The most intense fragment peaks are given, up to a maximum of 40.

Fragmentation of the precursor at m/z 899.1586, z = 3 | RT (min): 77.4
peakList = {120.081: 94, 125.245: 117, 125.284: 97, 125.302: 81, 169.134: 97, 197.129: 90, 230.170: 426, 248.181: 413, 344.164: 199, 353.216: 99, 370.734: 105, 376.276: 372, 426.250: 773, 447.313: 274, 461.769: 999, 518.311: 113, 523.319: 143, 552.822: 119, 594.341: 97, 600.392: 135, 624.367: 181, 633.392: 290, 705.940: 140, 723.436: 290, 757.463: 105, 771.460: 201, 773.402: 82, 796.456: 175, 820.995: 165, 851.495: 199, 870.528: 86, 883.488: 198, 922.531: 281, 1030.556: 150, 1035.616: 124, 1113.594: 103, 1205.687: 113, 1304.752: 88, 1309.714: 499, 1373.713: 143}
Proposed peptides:
  [+229.1629]-HGVTVQALSTVPVM[+15.9949]FSYWAK[+229.1629] (prob. 98%)
Modifications: a TMT 6/10/11-plex tag on the N-terminus, oxidation on M14 and a TMT 6/10/11-plex tag on K20 | Calculated mass: 2694.4609 Da | Error: -2.6 ppm | Explained intensity: 78% | Bond coverage: 13 of 19 | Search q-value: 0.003 | Organism: Gadus morhua | Residues whose order the peaks leave open: H1-V3, S9-V11, P12-M14
Fragment assignments: 120.08: imm F | 169.13: int(VP-CO) | 197.13: int(VP) | 230.17: whole tag | 344.16: int(PVM[+15.9949]) | 353.22: b5-H2O²⁺ | 376.28: y1 | 426.25: b6²⁺ | 447.31: y2 | 461.77: b7²⁺ | 518.31: b8²⁺ | 523.32: b3 | 552.82: b9-H2O²⁺ | 624.37: b4 | 633.39: y3 | 723.44: b5 | 796.46: y4 | 851.50: b6 | 883.49: y5 | 922.53: b7 | 1030.56: y6 | 1035.62: b8 | 1113.59: y7-CH4SO | 1205.69: b10-H2O | 1304.75: b11-H2O | 1309.71: y9-CH4SO | 1373.71: y9

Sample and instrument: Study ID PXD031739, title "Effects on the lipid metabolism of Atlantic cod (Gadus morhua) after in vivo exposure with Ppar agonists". Sample: Gadus morhua. Protein cleavage by trypsin. Instrument = Q Exactive; fragmentation = HCD.